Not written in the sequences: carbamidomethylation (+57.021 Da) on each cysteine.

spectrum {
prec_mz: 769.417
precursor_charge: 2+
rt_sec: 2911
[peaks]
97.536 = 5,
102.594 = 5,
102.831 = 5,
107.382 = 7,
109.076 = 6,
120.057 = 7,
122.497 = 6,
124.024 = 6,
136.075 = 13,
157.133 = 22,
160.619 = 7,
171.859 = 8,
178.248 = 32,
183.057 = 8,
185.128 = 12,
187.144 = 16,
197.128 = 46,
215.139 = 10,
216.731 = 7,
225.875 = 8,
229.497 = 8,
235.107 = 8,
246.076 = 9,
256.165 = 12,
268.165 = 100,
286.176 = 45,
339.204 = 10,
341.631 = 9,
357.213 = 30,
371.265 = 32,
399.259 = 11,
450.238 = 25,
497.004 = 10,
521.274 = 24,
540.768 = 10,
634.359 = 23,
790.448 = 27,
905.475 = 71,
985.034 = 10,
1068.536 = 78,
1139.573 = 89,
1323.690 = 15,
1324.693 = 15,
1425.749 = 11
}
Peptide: ITAIAYN[Deamidated]GVLAAMTK 0.99
Chemical formula: C69H116N16O21S | Calculated monoisotopic mass: 1536.8222 Da | Intensity explained: 79% | Cleavages seen: 9 of 14 | Order not fixed by the main ion series: I1-T2, G8-V9, A12-K15
Annotation:
- 450.238: y4
- 521.274: y5
- 634.359: y6
- 790.448: y8
- 905.475: y9
- 1068.536: y10
- 1139.573: y11
- 1323.690: y13
- 215.139: b2
- 286.176: b3
- 399.259: b4
- 197.128: b2-H2O
- 268.165: b3-H2O
- 187.144: a2
- 371.265: a4
- 157.133: int AI-CO
- 185.128: int AI
- 235.107: int AY
- 256.165: int AIA
- 357.213: int TAIA
- 136.075: immonium Y
- 1324.693: y13 iso1

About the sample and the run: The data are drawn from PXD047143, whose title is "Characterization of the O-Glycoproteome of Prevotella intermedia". Sample origin: Prevotella intermedia ATCC 25611 = DSM 20706. Experimental condition: strain: ATCC 25611. Cleavage enzyme: trypsin. Acquisition was done on Orbitrap Fusion Lumos.